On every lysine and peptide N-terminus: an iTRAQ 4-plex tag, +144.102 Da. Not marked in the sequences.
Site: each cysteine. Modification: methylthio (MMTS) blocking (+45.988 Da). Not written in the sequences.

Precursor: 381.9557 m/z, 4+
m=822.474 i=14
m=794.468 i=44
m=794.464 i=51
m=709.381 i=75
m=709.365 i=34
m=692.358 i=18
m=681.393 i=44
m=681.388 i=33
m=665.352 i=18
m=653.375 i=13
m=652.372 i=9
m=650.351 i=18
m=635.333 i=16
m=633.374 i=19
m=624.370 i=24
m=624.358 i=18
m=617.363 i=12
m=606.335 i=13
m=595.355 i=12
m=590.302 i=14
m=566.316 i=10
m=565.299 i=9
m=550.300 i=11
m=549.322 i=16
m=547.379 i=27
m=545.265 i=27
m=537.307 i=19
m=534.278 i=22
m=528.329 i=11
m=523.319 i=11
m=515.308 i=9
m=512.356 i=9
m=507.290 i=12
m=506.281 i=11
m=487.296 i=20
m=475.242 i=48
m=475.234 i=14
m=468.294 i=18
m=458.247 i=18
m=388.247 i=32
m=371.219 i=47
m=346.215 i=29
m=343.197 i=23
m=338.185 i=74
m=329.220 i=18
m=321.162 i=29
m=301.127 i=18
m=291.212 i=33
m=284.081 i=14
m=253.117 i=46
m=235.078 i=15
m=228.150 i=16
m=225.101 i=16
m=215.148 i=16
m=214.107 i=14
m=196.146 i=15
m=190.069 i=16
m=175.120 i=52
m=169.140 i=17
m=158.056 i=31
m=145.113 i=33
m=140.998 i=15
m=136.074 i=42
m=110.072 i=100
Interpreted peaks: 175.120 is y1 +R, 338.185 is y2 +Y, 475.242 is y3 +H, 388.247 is b2 +SR, 709.381 is b5 +YTG, 822.474 is b6 +I, 321.162 is y2-NH3, 371.219 is b2-NH3, 534.278 is b3-NH3, 635.333 is b4-NH3, 692.358 is b5-NH3, 523.319 is a3, 681.388 is a5, 794.468 is a6, 110.072 is immonium H, 136.074 is immonium Y
Candidates:
1) SRYTGIIDHYR | 99%
Chemical formula: C65[13C]3H105N20[15N]O19; Calculated monoisotopic mass: 1523.7967 Da; Backbone bonds with an ion: 6 of 10; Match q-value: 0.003; Protein match: Threonine synthase (DN052_05870, A0A2W1KL07); Position in protein: 2-12; Neutral mass: 1523.794 Da; Order not fixed by the main ion series: S1-R2, Y3-G5, I7-D8

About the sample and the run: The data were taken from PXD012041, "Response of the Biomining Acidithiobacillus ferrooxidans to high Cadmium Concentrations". The analysed material came from Acidithiobacillus ferrooxidans ATCC 53993. Sample conditions: strain: ATCC 53993; material: cells; itraq mix: control (114), adapted to 100 mM CdSO4 (115), 60 min shock in 75 mM CdSO4 (116). Proteins were cut into peptides with trypsin. The instrument in this experiment was TripleTOF 5600.